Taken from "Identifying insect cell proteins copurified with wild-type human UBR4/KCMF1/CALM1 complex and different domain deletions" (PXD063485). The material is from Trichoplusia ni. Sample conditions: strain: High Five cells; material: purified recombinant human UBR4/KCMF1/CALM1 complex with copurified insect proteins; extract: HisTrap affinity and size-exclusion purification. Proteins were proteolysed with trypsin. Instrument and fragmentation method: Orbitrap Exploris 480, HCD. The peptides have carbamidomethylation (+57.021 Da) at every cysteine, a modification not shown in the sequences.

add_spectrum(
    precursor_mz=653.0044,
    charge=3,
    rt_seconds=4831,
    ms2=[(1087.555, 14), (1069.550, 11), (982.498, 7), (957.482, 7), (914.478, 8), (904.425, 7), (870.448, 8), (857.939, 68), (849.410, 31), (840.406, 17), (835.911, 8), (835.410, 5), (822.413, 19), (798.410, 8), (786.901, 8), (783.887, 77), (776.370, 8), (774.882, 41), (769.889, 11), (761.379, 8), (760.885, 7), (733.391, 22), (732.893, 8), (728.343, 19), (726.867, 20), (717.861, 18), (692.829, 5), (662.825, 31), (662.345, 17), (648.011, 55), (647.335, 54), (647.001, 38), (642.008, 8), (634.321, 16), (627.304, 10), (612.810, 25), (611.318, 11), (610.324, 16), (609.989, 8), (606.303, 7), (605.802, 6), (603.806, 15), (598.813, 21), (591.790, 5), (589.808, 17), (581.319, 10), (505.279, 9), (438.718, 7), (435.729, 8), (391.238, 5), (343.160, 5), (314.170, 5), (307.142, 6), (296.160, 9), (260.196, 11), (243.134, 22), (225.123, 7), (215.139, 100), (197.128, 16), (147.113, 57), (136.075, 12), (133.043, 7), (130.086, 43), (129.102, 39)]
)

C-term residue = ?
Lysine (K)

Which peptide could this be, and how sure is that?
ELAAVRTVCSHVENMIK
Confidence: 99%
Not ruled out: n/a

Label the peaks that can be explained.
129.10 = y1-H2O; 130.09 = y1-NH3; 133.04 = imm(C(cam)); 147.11 = y1; 215.14 = a2; 225.12 = b2-H2O; 243.13 = b2; 260.20 = y2; 296.16 = b3-H2O; 314.17 = b3; 343.16 = VEN internal; 391.24 = y3; 435.73 = y7++; 505.28 = y4; 603.81 = b11-H2O++; 609.99 = y16+++; 610.32 = y16+++ 13C; 612.81 = b11++; 634.32 = y5; 647.00 = precursor-H2O+++; 647.34 = precursor-NH3+++; 662.35 = b12++; 717.86 = b13-H2O++; 726.87 = b13++; 733.39 = y6; 774.88 = b14-H2O++; 783.89 = b14++; 786.90 = y13++; 822.41 = y14++; 840.41 = b15-H2O++; 849.41 = b15++; 857.94 = y15++; 870.45 = y7; 914.48 = y16++; 957.48 = y8; 1069.55 = b10-H2O; 1087.56 = b10